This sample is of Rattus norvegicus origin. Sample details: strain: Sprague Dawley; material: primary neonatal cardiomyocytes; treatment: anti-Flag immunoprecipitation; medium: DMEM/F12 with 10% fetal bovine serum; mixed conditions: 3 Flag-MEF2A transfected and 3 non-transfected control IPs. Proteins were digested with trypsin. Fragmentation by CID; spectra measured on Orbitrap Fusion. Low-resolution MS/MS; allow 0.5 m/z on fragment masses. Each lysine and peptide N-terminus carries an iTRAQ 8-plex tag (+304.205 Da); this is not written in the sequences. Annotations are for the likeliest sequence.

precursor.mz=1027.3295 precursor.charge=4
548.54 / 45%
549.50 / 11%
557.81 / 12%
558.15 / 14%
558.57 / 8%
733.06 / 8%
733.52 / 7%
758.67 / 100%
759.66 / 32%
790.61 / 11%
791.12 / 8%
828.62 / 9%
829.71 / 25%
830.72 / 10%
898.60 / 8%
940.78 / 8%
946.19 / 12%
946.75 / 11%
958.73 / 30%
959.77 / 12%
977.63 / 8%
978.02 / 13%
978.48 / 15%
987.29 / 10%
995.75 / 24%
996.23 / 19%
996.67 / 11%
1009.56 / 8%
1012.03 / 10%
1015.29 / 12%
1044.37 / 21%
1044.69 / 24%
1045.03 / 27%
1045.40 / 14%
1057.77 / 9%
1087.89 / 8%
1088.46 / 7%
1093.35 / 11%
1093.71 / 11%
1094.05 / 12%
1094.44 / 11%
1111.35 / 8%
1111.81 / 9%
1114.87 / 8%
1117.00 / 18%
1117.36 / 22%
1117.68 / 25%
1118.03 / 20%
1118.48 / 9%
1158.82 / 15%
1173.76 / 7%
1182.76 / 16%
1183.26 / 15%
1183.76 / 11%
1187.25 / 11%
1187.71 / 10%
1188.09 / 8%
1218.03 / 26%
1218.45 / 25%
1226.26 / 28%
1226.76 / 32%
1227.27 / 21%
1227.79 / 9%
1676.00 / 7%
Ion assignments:
y2+ +PK 548.54
y4+ +PL 758.67
y5+ +A 829.71
y6+ +E 958.73
y7+ +V 1057.77
y8+ +T 1158.82
y13++ 828.62
b4+ 1114.87
b4++ 558.15
b8++ 733.06
b9++ +D 790.61
b12++ +PTL 946.19
b13++ +V 995.75
b17++ 1182.76
b18++ +S 1226.26
y6-H2O+ 940.78
b16-H2O++ 1117.36
b17-H2O++ 1173.76
y2+ isotope 549.50
y4+ isotope 759.66
y5+ isotope 830.72
y6+ isotope 959.77
Best match: KYTLPPGVDPTLVSSSLSPEGTLTVEAPLPK (0.90)
Modified residues: only the fixed ones
Monoisotopic mass: 4105.3330 Da
Share of listed intensity explained: 44%
Backbone bonds with an ion: 13 of 30
Species: Rattus norvegicus
Observed mass: 4105.289 Da
Stretches of unproven order: K1-L4, P5-V8, P10-L12, S14-L17, P19-L23, P28-L29, P30-K31